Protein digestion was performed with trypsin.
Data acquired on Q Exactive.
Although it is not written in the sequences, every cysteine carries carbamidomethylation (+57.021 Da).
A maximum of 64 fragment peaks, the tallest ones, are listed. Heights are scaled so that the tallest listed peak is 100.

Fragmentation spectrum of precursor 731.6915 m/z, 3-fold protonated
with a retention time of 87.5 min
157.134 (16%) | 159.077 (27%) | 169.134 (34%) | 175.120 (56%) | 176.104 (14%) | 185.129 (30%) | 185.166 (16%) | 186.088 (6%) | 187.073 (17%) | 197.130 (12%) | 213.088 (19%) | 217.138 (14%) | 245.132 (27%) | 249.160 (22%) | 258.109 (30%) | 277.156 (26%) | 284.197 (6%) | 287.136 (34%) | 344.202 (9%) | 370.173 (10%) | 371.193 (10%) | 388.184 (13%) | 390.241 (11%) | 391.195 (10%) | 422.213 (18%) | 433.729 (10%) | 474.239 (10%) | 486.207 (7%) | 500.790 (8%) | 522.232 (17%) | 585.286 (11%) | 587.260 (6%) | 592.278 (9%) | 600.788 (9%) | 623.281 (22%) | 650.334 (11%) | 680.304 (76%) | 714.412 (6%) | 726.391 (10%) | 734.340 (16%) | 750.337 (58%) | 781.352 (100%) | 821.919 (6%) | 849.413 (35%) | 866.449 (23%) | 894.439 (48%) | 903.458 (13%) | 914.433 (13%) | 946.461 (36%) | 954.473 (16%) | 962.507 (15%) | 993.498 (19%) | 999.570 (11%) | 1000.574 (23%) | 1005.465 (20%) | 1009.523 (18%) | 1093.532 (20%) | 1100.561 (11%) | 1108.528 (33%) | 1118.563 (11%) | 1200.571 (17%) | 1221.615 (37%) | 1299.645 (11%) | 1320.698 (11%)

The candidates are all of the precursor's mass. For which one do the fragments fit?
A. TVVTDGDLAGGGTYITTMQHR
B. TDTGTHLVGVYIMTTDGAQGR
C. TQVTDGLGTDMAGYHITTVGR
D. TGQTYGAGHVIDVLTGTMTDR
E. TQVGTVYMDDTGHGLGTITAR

Option D. b and y ion matches: 1 for A, 1 for B, 1 for C, 19 for D and 1 for E.

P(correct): 99%
Interpreted peaks: 159.077 (b2); 175.120 (y1); 186.088 (GQ internal); 287.136 (b3); 370.173 (b4-H2O); 388.184 (b4); 391.195 (y3); 522.232 (y4); 592.278 (b12-NH3²⁺); 600.788 (b12²⁺); 623.281 (y5); 680.304 (y6); 781.352 (y7); 821.919 (y16²⁺); 894.439 (y8); 903.458 (y17²⁺); 993.498 (y9); 1108.528 (y10); 1200.571 (b12); 1221.615 (y11); 1299.645 (b13); 1320.698 (y12)